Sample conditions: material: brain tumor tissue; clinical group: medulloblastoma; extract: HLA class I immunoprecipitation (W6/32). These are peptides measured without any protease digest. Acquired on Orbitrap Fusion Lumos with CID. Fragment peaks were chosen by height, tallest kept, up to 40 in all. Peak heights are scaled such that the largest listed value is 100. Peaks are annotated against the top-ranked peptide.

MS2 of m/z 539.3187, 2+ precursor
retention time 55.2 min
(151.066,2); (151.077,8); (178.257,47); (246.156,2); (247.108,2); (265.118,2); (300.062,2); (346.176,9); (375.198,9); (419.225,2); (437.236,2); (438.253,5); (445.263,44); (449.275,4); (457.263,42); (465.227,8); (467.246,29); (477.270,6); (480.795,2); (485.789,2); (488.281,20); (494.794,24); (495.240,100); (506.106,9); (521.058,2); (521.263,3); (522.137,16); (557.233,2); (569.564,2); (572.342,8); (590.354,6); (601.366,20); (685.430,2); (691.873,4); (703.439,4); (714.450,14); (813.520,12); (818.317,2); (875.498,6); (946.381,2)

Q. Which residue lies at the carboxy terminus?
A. Alanine, A.

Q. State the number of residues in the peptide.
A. 9 residues.

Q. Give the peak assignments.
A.
* 246.16 = y2
* 375.20 = y3
* 488.28 = y4
* 601.37 = y5
* 714.45 = y6
* 813.52 = y7
* 265.12 = b2
* 477.27 = b4
* 590.35 = b5
* 703.44 = b6
* 494.79 = b8++
* 449.28 = y8-NH3++
* 247.11 = b2-H2O
* 346.18 = b3-H2O
* 572.34 = b5-H2O
* 685.43 = b6-H2O
* 485.79 = b8-H2O++

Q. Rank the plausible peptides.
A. YTVILIERA
Conf.: 0.99

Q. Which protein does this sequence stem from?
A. Ribosome maturation protein SBDS (SBDS, Q9Y3A5), residues 128 to 136.

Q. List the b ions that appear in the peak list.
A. b2, b4, b5, b6 and b8.

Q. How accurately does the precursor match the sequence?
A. The calculated m/z is 539.3188, so the error is -0.1 ppm.